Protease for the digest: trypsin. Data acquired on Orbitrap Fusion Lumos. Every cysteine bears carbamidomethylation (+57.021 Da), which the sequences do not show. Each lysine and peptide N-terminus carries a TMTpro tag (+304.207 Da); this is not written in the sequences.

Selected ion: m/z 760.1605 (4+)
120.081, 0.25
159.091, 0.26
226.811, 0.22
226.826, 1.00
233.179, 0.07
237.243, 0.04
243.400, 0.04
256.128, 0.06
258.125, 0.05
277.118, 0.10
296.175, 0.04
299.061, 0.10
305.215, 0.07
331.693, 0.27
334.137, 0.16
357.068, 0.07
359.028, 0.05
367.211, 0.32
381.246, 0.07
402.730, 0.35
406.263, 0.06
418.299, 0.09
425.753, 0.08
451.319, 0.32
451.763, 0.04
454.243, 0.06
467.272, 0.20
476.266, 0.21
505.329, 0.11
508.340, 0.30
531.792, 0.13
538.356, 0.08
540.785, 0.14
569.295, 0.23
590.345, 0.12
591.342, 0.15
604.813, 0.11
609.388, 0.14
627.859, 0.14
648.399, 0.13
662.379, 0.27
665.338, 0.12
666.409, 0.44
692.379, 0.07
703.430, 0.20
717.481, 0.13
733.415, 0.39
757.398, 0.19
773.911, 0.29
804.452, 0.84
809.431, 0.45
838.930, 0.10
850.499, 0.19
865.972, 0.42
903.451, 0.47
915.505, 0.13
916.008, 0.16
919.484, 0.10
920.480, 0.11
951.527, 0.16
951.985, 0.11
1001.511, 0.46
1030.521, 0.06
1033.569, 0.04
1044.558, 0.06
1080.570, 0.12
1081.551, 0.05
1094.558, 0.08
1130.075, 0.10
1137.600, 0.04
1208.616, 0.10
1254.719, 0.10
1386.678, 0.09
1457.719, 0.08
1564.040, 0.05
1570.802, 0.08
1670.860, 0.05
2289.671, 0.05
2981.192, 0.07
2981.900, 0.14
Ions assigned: none
Suggested sequence: none found